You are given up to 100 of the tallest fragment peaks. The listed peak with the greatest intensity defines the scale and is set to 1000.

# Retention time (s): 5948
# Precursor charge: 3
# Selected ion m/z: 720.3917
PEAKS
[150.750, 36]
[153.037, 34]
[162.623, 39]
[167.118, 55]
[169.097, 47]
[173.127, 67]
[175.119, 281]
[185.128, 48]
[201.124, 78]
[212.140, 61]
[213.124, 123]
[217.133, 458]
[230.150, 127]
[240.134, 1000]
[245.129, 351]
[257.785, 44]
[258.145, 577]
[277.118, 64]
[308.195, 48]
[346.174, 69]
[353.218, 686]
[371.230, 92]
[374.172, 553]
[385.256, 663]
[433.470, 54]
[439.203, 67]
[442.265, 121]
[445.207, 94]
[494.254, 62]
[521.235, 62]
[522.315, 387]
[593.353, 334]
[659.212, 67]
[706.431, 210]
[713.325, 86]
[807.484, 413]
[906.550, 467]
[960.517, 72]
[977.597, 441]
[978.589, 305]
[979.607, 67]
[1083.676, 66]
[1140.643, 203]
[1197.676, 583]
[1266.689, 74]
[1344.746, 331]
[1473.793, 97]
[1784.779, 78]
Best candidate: [+57.0215]-ISLAPFEFGYAVTLAHPIR
Confidence: fair, 70%
Matched peaks: 169.097 is int. AP; 173.127 is int. SL-CO; 175.119 is y1; 185.128 is int. LA; 201.124 is int. SL; 217.133 is int. PF-CO; 230.150 is a2; 240.134 is b2-H2O; 245.129 is int. PF; 258.145 is b2; 277.118 is int. FE; 353.218 is b3-H2O; 371.230 is b3; 374.172 is int. PFE; 385.256 is y3; 439.203 is int. FGYA; 442.265 is b4; 445.207 is int. APFE; 521.235 is int. PFEF; 522.315 is y4; 593.353 is y5; 706.431 is y6; 807.484 is y7; 906.550 is y8; 977.597 is y9; 978.589 is y9 M+1; 979.607 is y9 M+2; 1140.643 is y10; 1197.676 is y11; 1344.746 is y12; 1473.793 is y13

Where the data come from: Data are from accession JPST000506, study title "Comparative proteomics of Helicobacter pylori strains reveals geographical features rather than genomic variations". Enzymatic digestion was performed using trypsin.